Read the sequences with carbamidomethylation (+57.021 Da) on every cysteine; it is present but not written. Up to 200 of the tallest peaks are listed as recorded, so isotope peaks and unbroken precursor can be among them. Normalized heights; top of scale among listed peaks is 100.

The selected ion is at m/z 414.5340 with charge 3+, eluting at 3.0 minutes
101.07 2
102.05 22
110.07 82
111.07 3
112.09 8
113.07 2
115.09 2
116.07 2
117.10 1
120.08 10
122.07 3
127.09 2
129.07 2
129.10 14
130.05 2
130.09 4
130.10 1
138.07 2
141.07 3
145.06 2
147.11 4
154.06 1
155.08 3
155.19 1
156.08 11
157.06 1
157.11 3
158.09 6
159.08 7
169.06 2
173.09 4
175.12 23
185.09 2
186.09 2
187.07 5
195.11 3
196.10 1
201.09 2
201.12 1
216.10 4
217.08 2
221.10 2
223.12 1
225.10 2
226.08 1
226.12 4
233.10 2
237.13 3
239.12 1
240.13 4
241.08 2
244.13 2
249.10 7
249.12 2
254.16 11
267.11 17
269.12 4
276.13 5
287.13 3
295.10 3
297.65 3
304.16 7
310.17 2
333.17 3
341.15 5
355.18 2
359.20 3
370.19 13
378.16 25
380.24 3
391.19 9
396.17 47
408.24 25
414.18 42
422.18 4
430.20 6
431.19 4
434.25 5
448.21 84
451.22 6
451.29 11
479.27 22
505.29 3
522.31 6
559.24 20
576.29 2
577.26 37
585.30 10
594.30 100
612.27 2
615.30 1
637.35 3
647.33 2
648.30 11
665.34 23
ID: RPPGADAEGSER, probability 99%
Formula: C49H80N18O20 | Mass error: +0.4 ppm | Bond coverage: 9 of 11 | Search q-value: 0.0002 | Precursor neutral mass: 1240.580 Da
What each peak is: 175.12 is y1 | 304.16 is y2 | 391.19 is y3 | 196.10 is y3++ | 448.21 is y4 | 577.26 is y5 | 648.30 is y6 | 254.16 is b2 | 408.24 is b4 | 479.27 is b5 | 594.30 is b6 | 297.65 is b6++ | 665.34 is b7 | 333.17 is b7++ | 157.11 is y1-H2O | 158.09 is y1-NH3 | 287.13 is y2-NH3 | 430.20 is y4-H2O | 431.19 is y4-NH3 | 216.10 is y4-NH3++ | 559.24 is y5-H2O | 237.13 is b2-NH3 | 576.29 is b6-H2O | 647.33 is b7-H2O | 380.24 is a4 | 101.07 is internal-GA-CO | 127.09 is internal-PG-CO | 129.07 is internal-GA | 145.06 is internal-GS | 155.08 is internal-PG | 159.08 is internal-AD-CO | 173.09 is internal-AE-CO | 187.07 is internal-AD | 195.11 is internal-PP | 201.09 is internal-AE | 217.08 is internal-SE | 226.12 is internal-PGA | 341.15 is internal-PGAD | 102.05 is E immonium | 112.09 is R-NH3 immonium

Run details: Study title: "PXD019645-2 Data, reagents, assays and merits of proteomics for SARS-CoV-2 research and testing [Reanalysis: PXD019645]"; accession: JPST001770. The digesting enzyme was trypsin. Which instrument? Orbitrap Fusion Lumos.